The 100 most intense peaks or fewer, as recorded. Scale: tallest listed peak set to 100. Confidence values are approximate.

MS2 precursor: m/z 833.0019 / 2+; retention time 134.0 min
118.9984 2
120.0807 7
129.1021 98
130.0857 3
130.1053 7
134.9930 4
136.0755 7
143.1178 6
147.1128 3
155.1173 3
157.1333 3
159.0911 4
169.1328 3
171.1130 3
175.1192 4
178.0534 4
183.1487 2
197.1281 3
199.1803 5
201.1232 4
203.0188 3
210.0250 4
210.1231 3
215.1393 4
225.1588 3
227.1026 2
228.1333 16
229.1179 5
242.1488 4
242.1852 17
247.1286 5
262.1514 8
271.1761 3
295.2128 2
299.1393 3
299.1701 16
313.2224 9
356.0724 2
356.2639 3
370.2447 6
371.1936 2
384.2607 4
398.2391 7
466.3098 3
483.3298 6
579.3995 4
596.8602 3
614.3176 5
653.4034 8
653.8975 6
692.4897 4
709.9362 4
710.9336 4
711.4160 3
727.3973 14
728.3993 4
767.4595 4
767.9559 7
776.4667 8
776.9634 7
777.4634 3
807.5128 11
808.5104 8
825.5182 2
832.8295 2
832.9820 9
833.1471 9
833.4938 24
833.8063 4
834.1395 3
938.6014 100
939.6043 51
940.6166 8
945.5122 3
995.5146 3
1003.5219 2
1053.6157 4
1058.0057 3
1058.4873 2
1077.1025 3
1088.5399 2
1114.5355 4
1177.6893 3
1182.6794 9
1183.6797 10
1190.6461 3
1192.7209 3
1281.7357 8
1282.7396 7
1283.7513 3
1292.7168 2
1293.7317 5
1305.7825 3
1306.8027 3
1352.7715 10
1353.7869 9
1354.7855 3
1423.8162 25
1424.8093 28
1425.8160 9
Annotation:
- 247.1286: y2
- 938.6014: y8
- 1053.6157: y9
- 1182.6794: y10
- 1281.7357: y11
- 1352.7715: y12
- 1423.8162: y13
- 776.4667: y14++
- 242.1852: b2
- 313.2224: b3
- 384.2607: b4
- 483.3298: b5
- 727.3973: b7
- 1192.7209: b11
- 596.8602: b11++
- 1305.7825: b12
- 653.4034: b12++
- 709.9362: b13++
- 767.4595: b14++
- 229.1179: y2-H2O
- 767.9559: y14-NH3++
- 225.1588: b2-NH3
- 295.2128: b3-H2O
- 466.3098: b5-NH3
- 356.2639: a4
- 242.1488: internal-AAV
- 271.1761: internal-KAA
- 370.2447: internal-KAAV
- 371.1936: internal-AAVE
- 579.3995: internal-PRVLL
- 728.3993: b7 isotope
- 776.9634: y14++ isotope
- 777.4634: y14++ 2nd isotope
- 939.6043: y8 isotope
- 1183.6797: y10 isotope
- 1282.7396: y11 isotope
- 1283.7513: y11 2nd isotope
- 1424.8093: y13 isotope
- 1425.8160: y13 2nd isotope
Plausible peptides: {"IKAAVEDPRVLLLDL": "99%"}
Calculated monoisotopic mass: 1663.9873 Da | Error: +1.2 ppm | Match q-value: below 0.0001 | Residues the ladder does not order: P8-L11

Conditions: The study covers Homo sapiens and Mus musculus. The protease used was trypsin. MS instrument: Q Exactive.